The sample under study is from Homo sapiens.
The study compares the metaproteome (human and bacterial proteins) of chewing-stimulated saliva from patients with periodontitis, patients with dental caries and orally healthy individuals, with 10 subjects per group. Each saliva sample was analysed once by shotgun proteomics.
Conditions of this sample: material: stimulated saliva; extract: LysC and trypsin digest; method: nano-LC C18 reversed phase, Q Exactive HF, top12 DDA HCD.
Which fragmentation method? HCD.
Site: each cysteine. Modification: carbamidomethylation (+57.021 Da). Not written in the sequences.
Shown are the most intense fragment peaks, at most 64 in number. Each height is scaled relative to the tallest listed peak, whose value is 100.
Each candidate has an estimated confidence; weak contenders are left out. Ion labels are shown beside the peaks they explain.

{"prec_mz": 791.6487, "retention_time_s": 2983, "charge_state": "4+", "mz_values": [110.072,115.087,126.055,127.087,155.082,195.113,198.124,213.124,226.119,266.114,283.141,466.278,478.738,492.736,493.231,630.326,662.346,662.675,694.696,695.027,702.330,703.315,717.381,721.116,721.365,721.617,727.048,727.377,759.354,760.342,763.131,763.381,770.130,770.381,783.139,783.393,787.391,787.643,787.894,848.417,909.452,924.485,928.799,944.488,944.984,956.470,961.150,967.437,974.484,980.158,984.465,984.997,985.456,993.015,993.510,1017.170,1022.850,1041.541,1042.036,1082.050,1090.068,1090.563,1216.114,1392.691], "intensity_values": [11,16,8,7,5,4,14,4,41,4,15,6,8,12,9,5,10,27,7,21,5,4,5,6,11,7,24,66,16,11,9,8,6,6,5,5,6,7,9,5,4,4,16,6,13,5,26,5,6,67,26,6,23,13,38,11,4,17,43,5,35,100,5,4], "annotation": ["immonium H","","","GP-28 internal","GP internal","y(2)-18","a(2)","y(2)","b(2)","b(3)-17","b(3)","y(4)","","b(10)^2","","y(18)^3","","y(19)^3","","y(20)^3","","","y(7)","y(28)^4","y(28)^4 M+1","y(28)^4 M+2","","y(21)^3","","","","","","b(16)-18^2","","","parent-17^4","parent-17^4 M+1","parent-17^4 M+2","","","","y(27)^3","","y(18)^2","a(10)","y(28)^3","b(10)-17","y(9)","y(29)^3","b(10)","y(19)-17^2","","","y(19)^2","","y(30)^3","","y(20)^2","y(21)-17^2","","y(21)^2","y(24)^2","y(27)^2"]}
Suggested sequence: PQGPPQQGGHPPPPQGRPQGPPQ(deam)QGGHPRPP
ID confidence: 40%
Lower-ranked matches: PQGPPQQGGHPPPPQGRPQGPPQQ(deam)GGHPRPP 40%; PQGPPQQGGHPPPPQ(deam)GRPQGPPQQGGHPRPP 5%; PQGPPQQGGHPPPPQGRPQ(deam)GPPQQGGHPRPP 5%
These differ only in where the modification sits.
Source protein: Salivary acidic proline-rich phosphoprotein 1/2 (PRH1, P02810); Position in protein: 91-121; Measured neutral mass: 3162.566 Da